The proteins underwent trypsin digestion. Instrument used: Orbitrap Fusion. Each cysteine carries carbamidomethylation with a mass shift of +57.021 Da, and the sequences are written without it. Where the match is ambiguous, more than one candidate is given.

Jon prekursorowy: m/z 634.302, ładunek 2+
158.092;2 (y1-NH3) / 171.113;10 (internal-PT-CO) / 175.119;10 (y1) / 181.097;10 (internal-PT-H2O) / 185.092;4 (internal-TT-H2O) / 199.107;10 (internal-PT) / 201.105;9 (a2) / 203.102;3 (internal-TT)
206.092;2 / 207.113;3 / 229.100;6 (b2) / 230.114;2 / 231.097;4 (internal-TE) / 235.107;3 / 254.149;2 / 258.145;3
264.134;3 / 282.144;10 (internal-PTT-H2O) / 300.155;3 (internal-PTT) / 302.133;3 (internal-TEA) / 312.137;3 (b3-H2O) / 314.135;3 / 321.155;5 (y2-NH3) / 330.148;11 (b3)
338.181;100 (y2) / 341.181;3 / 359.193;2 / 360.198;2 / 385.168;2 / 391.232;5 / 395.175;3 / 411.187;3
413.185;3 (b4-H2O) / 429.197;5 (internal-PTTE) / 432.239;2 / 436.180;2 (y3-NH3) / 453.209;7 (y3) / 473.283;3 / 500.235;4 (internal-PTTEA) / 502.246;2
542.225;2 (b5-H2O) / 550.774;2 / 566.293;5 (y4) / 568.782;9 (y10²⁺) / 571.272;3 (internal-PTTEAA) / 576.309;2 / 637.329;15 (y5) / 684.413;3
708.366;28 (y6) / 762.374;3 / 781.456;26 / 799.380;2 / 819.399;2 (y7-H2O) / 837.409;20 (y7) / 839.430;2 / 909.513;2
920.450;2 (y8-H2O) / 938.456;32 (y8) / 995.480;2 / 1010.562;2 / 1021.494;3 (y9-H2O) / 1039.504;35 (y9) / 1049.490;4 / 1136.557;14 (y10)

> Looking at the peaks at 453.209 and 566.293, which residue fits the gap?
Taking the difference yields 113.084, in agreement with leucine or isoleucine (L/I), residue mass 113.084.

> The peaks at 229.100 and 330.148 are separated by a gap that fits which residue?
It works out to 101.048, which fits threonine (T) (residue mass 101.048).

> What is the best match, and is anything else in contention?
- MPTTEAAIDYR	99%
Likely co-fragmented peptide: SGLTQPPTLTPR, charge 2, m/z 634.35; its peaks: b3 258.145; b4 359.193; y7 781.456; y8 909.513; y9 1010.562